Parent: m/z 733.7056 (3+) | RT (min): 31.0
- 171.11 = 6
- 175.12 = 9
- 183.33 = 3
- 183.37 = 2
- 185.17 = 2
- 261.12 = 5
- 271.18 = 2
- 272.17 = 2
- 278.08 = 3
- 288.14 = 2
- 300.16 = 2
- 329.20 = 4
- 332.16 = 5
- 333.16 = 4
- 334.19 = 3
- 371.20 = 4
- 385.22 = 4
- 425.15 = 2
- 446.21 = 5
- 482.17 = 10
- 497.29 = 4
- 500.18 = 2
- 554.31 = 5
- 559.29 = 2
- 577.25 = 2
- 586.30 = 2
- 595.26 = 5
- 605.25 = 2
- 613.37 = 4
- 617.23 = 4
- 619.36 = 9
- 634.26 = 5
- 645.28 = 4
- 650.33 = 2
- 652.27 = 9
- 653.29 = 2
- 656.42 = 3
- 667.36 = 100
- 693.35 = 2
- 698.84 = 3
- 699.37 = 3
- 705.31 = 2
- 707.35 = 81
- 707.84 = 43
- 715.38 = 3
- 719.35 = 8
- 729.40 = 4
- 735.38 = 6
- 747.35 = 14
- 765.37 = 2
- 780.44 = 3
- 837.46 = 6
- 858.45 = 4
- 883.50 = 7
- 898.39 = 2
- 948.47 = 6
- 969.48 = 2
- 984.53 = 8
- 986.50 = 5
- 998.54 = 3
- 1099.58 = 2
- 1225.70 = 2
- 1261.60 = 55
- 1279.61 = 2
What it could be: {"[Carbamidomethyl]-IADQC[Carbamidomethyl]PSSLAIQENANALAR": "40%"}
Fragment ions:
171.11: b1
175.12: y1
645.28: b5
729.40: y7
858.45: y8
898.39: b8-H2O
969.48: y9-NH3
986.50: y9
1099.58: y10

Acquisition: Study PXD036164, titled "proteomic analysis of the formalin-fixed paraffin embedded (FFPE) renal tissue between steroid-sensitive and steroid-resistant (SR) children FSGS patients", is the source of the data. The sample analysed here came from Homo sapiens. Sample details: material: kidney biopsy, formalin-fixed paraffin-embedded; clinical group: focal segmental glomerulosclerosis (children). The peptides result from digestion with trypsin. Fragmentation by HCD; spectra measured on Q Exactive HF.